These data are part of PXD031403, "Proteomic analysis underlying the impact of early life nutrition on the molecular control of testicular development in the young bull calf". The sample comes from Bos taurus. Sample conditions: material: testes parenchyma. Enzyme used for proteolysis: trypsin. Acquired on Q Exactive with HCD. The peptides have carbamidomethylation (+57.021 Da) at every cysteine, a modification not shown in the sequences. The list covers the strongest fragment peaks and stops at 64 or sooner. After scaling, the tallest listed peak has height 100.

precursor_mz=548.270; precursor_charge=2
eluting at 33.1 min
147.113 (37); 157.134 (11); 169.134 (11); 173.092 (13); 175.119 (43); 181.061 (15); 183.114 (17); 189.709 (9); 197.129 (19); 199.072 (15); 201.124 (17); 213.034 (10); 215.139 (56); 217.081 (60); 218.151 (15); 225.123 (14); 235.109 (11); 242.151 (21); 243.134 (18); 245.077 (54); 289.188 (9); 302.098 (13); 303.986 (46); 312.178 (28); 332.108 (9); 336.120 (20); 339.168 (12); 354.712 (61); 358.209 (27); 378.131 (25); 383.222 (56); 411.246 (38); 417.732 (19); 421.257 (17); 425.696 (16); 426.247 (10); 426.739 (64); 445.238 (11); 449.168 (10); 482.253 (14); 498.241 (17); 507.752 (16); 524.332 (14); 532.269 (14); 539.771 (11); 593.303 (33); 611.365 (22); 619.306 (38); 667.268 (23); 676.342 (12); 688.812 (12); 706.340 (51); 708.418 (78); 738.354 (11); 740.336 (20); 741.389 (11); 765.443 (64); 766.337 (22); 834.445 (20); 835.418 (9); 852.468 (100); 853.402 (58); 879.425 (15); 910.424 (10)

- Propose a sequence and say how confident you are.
  ELFSSSSPNK
Estimated confidence: near certain, 99%
Alternative assignments: none in contention

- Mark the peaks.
  y1: 147.113
y3: 358.209
y4: 445.238
y5: 532.269
y6: 619.306
y7: 706.340
y8: 853.402
b2: 243.134
b2-H2O: 225.123
a2: 215.139

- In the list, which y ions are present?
  y1, y3, y4, y5, y6, y7 and y8.

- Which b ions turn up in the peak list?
  b2.

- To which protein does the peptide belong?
  Mitochondrial import inner membrane translocase subunit Tim21 (TIMM21, Q3SZV6), residues 131 to 140.

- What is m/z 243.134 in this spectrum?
  m/z 243.134: b2, the first 2 residues (EL), charge 1+.